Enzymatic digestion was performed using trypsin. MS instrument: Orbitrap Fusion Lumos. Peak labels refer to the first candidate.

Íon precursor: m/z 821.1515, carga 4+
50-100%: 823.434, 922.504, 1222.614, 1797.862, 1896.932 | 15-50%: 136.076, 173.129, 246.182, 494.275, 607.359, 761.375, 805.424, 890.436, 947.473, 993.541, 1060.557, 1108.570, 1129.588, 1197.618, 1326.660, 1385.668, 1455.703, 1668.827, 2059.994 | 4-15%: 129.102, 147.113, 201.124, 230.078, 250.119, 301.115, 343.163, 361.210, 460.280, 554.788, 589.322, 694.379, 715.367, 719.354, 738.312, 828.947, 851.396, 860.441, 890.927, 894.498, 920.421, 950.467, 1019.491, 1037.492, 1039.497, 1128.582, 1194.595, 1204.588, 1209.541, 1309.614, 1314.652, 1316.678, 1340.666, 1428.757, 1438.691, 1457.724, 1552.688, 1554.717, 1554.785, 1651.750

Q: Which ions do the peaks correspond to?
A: y17 at 1896.932 | y16 at 1797.862 | b12 at 1222.614 | b9 at 922.504 | b8 at 823.434 | Y immonium at 136.076 | y9 at 947.473 | b11 at 1108.570 | b13 at 1385.668 | y11 at 1197.618 | y15 at 1668.827 | y10 at 1060.557 | b10 at 993.541 | b6 at 607.359 | y7 at 761.375 | y2 at 246.182 | y13 at 1455.703 | y18 at 2059.994 | y16-18^2 at 890.436 | b8-18 at 805.424 | y12 at 1326.660 | b5 at 494.275 | int IS-28 at 173.129 | y8 at 860.441 | y16-17^2 at 890.927 | y5 at 589.322 | y1 at 147.113 | y3 at 361.210 | int IS at 201.124 | int VEN at 343.163 | int DN at 230.078 | y14 at 1554.785 | y13-18^2 at 719.354 | b11^2 at 554.788 | y1-18 at 129.102 | int ADN at 301.115 | y4 at 460.280

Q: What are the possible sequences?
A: SGLVHISEVADNYVENVEEHLSVGDEVDVK - 99%